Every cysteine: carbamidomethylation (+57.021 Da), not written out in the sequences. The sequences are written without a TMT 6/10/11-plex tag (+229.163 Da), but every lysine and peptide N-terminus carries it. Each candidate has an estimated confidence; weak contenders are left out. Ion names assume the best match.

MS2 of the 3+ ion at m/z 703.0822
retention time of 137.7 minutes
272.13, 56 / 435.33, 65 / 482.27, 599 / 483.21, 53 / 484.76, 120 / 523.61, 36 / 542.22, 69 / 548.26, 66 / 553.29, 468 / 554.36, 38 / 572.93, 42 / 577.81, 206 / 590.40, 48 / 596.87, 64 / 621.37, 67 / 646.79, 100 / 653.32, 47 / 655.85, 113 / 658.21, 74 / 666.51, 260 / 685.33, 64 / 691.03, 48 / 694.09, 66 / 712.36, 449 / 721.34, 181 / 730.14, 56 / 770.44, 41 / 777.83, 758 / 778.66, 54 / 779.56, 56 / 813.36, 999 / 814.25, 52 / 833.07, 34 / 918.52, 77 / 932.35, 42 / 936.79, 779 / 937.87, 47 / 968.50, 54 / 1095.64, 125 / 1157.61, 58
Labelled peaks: 272.13 is y2 +PR, 482.27 is y4 +PL, 553.29 is y5 +A, 666.51 is y6 +L, 779.56 is y7 +L, 770.44 is b5, 968.50 is b7 +VV, 484.76 is b7²⁺, 577.81 is b9²⁺ +DA, 621.37 is b10²⁺ +S, 721.34 is b12²⁺ +SL, 777.83 is b13²⁺ +L, 813.36 is b14²⁺ +A, 918.52 is b16²⁺ +PL, 655.85 is b11-H2O²⁺, 712.36 is b12-H2O²⁺, 483.21 is y4 M+1, 554.36 is y5 M+1
Rank 1: LGEIQVVDASSLLAPLPR
Certainty: 90%
PTMs: only the fixed ones
Elemental formula: C92[13C]4H164N23[15N]O28
Theoretical neutral mass: 2106.2251 Da
Mass error: -0.2 ppm
Share of listed intensity explained: 69%
Bond coverage: 9 of 17
Protein's organism: Mus musculus
Observed mass: 2106.225 Da

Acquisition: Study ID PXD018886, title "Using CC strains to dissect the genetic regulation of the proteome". The biological source of the sample is Mus musculus. Sample details: material: liver; strain: Collaborative Cross inbred strains (mixed); mixed: 10 Collaborative Cross mice of both sexes plus pooled reference channel. Protease: trypsin. Spectra were recorded on Orbitrap Fusion Lumos using CID fragmentation. The fragment scans are low resolution (about ±0.5 m/z).